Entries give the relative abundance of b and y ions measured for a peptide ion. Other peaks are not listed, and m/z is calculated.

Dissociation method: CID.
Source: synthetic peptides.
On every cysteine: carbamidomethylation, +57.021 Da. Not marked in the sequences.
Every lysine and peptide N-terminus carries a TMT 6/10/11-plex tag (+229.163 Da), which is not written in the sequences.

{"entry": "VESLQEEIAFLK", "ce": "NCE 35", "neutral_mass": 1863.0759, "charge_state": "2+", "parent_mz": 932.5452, "msms": [[329.239, 19, "b1"], [376.276, 66, "y1"], [458.281, 48, "b2"], [489.360, 48, "y2"], [545.313, 45, "b3"], [603.850, 1, "y8++"], [636.428, 70, "y3"], [658.397, 38, "b4"], [660.392, 3, "y9++"], [707.465, 89, "y4"], [768.430, 5, "y11++"], [786.456, 62, "b5"], [820.549, 57, "y5"], [915.498, 57, "b6"], [949.592, 36, "y6"], [1044.541, 100, "b7"], [1078.635, 55, "y7"], [1157.625, 79, "b8"], [1206.693, 39, "y8"], [1228.662, 73, "b9"], [1319.777, 19, "y9"], [1375.731, 45, "b10"], [1406.809, 45, "y10"], [1488.815, 31, "b11"], [1535.852, 34, "y11"]]}

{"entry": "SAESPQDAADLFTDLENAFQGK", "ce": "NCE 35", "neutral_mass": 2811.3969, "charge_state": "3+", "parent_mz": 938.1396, "msms": [[376.276, 33, "y1"], [388.239, 3, "b2"], [433.297, 100, "y2"], [517.282, 20, "b3"], [561.356, 60, "y3"], [604.314, 27, "b4"], [625.833, 7, "y9++"], [676.356, 7, "y10++"], [701.367, 7, "b5"], [708.424, 90, "y4"], [749.891, 7, "y11++"], [779.461, 37, "y5"], [806.433, 7, "y12++"], [829.425, 17, "b6"], [893.504, 77, "y6"], [944.452, 10, "b7"], [1015.489, 27, "b8"], [1022.547, 30, "y7"], [1086.526, 47, "b9"], [1105.052, 13, "y18++"], [1135.631, 10, "y8"], [1148.568, 7, "y19++"], [1201.553, 23, "b10"], [1250.658, 10, "y9"], [1314.637, 50, "b11"], [1351.706, 20, "y10"], [1461.706, 40, "b12"], [1498.774, 10, "y11"], [1562.754, 10, "b13"], [1677.781, 7, "b14"]]}

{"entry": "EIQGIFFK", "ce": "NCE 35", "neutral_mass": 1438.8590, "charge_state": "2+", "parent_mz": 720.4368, "msms": [[359.213, 54, "b1"], [376.276, 32, "y1"], [472.297, 35, "b2"], [523.344, 37, "y2"], [541.334, 2, "y7++"], [600.355, 45, "b3"], [657.377, 38, "b4"], [670.413, 100, "y3"], [770.461, 53, "b5"], [783.497, 15, "y4"], [840.518, 65, "y5"], [917.529, 29, "b6"], [968.577, 43, "y6"], [1064.598, 17, "b7"], [1081.661, 37, "y7"]]}

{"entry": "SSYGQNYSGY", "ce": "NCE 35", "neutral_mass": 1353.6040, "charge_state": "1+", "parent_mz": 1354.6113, "msms": [[404.234, 5, "b2"], [567.298, 20, "b3"], [624.319, 15, "b4"], [752.378, 44, "b5"], [788.321, 2, "y7"], [866.421, 82, "b6"], [951.384, 4, "y8"], [1029.484, 100, "b7"], [1038.416, 6, "y9"], [1116.516, 83, "b8"], [1173.537, 50, "b9"]]}